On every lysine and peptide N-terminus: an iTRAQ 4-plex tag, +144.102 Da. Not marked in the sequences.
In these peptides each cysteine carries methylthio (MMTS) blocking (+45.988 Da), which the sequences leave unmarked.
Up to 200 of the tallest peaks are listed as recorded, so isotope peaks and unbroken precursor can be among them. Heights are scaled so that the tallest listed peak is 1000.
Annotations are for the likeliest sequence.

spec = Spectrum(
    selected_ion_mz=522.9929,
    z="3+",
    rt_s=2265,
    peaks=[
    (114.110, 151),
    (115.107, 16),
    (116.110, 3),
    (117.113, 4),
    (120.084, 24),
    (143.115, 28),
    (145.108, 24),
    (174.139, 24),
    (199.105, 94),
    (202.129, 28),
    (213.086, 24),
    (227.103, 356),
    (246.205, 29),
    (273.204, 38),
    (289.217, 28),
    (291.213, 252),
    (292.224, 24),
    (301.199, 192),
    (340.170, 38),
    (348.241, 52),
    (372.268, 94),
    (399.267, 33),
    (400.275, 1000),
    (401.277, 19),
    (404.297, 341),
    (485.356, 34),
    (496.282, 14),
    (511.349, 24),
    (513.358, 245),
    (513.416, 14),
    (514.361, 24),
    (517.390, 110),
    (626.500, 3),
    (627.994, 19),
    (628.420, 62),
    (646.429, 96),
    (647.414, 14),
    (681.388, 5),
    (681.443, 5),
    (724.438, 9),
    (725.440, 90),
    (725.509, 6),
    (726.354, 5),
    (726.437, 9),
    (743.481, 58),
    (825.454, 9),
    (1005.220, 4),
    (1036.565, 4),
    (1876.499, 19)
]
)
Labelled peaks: y1 +K 291.213; y2 +I 404.297; y3 +I 517.390; y4 +E 646.429; y5 +P 743.481; b1 +G 202.129; b2 +V 301.199; b3 +V 400.275; b4 +L 513.358; b6 +PD 725.440; y4-18 628.420; a1 174.139; a2 273.204; a3 372.268; a4 485.356; int(PD) 213.086; int(PE) 227.103; whole tag 145.108; reporter ion 114.110; reporter ion 115.107; reporter ion 116.110; reporter ion 117.113; b3 isotope 401.277; b4 isotope 514.361
Peptide: GVVLPDVPEIIK (prob. 0.99)
Theoretical neutral mass: 1565.9636 Da
Protein's organism: Corchorus olitorius
Measured neutral mass: 1565.957 Da
Residues the ladder does not order: P5-D6

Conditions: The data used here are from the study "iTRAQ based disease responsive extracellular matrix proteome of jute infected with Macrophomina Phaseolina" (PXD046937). The sample material stems from Corchorus olitorius. Recorded for this sample: run type: fraction series; material: seedling extracellular matrix; extract: CaCl2-extracted cell wall proteins; itraq mix: uninfected control (114), Macrophomina phaseolina infected 24 h (115), 48 h (116), 96 h (117); fraction: SCX fraction 1. Digestion was done with trypsin. Mass spectrometer: TripleTOF 6600.